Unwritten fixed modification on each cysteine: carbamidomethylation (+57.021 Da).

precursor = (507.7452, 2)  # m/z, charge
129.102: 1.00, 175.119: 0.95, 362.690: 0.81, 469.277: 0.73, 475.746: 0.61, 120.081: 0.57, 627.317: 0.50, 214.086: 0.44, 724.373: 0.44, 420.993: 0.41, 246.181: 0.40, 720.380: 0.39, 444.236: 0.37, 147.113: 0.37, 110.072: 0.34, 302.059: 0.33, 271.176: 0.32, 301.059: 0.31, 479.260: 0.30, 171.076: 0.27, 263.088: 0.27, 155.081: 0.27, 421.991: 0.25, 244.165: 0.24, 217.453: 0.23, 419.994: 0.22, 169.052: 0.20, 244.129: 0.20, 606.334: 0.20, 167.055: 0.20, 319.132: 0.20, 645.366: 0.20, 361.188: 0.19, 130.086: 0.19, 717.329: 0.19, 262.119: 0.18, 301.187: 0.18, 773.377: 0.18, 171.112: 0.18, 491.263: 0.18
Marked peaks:
147.11  y1
244.17  y2
301.19  y3
469.28  y5
606.33  y6
720.38  y7
129.10  y1-H2O
130.09  y1-NH3
475.75  prec-CH4SO++
110.07  imm. H
120.08  imm. F
Possible peptides:
  FM[Oxidation]NHPAGPK, probability 99%
Formula: C45H67N13O12S
Calculated monoisotopic mass: 1013.4753 Da
Explained intensity: 34%
Bond coverage: 6 of 8
Protein match: Mitochondrial pyruvate carrier (A0A0F7SQW1)
Taxon: Phaffia rhodozyma
Observed mass: 1013.476 Da
Order taken from the database: F1-M2, P5-A6

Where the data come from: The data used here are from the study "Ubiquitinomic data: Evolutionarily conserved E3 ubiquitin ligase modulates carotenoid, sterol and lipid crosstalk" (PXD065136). The sample comes from Phaffia rhodozyma. Experimental condition: strain: CBS 6938; genotype: wild type; material: cells; time: 12 h culture; extract: K-ε-GG ubiquitin remnant peptide enrichment. The peptides result from digestion with trypsin. The instrument in this experiment was Q Exactive HF-X; ions were fragmented by HCD.